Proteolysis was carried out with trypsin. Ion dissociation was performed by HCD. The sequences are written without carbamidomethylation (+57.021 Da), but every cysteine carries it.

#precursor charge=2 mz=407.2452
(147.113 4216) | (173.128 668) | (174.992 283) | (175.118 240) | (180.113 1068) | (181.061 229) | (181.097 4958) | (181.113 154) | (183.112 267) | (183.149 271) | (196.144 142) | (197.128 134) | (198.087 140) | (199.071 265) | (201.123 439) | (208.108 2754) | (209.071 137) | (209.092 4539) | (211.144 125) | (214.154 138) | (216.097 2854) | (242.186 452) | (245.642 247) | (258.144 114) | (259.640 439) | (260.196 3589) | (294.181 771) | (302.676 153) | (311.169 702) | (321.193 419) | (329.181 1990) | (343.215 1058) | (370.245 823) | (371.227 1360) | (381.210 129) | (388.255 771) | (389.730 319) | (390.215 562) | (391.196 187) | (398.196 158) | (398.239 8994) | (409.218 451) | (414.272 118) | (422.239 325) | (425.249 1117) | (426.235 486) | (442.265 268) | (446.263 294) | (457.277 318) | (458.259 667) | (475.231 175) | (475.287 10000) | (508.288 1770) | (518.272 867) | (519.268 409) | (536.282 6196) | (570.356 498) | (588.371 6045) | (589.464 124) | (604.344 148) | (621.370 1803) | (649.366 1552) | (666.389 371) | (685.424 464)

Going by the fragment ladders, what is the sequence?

Precursor m/z = 407.2452, charge = 2+, neutral mass = 812.476 Da.

y-ion series, C-terminus onward, starting at 19.018 (water plus a proton):
y1 147.113: +128.095 = K
y2 260.196: +113.083 = L/I
y3 388.255: +128.059 = Q
y4 475.287: +87.032 = S
y5 588.371: +113.084 = L/I
y6 685.424: +97.053 = P
Mass difference, last y ion to MH+: 128.06 = Q

Result: QPLSQIK, 812.476 Da (calculated). The steps do not tell L from I, so the letters chosen there are not shown by the ladders.

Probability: 99%
Assigned peaks:
- y1, 147.113
- int. LS-CO, 173.128
- int. LS-H2O, 183.112
- int. PL-CO, 183.149
- int. SQ-H2O, 198.087
- int. LS, 201.123
- b2-H2O, 208.108
- b2-NH3, 209.092
- int. PL, 211.144
- int. SQ, 216.097
- y2-H2O, 242.186
- y2, 260.196
- int. LSQ-H2O, 311.169
- b3-H2O, 321.193
- int. LSQ, 329.181
- y6++, 343.215
- y3-H2O, 370.245
- y3-NH3, 371.227
- y3, 388.255
- p-H2O++, 398.239
- b4, 426.235
- int. LSQI, 442.265
- y4-H2O, 457.277
- y4-NH3, 458.259
- y4, 475.287
- b5-H2O, 536.282
- y5-H2O, 570.356
- y5, 588.371
- b6-H2O, 649.366
- y6, 685.424